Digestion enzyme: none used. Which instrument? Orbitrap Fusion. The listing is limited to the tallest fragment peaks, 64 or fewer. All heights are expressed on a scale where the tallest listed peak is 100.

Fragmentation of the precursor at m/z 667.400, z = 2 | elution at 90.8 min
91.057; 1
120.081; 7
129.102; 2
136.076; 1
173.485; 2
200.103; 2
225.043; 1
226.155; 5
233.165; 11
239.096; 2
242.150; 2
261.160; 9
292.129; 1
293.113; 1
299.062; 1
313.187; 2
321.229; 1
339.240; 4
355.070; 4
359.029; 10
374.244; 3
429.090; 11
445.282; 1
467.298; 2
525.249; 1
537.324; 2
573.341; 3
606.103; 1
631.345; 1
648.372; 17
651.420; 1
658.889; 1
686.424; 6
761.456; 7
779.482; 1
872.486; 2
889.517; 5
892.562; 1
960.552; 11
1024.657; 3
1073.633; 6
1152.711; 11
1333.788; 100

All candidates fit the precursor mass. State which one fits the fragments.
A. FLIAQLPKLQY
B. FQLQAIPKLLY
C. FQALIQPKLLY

Option A. Totals of matched b and y ions: 13 for A, 1 for B and 3 for C.

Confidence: 0.99
Peak assignments:
120.081 imm. F
136.076 imm. Y
200.103 internal AQ
226.155 internal PK
233.165 a2
242.150 internal QL
261.160 b2
292.129 y2-H2O
293.113 y2-NH3
313.187 internal IAQ
339.240 internal LPK
374.244 b3
445.282 b4
467.298 internal QLPK
537.324 y9^2+
573.341 b5
631.345 y5-NH3
648.372 y5
658.889 precursor-NH3^2+
686.424 b6
761.456 y6
872.486 y7-NH3
889.517 y7
960.552 y8
1024.657 b9
1073.633 y9
1152.711 b10
1333.788 precursor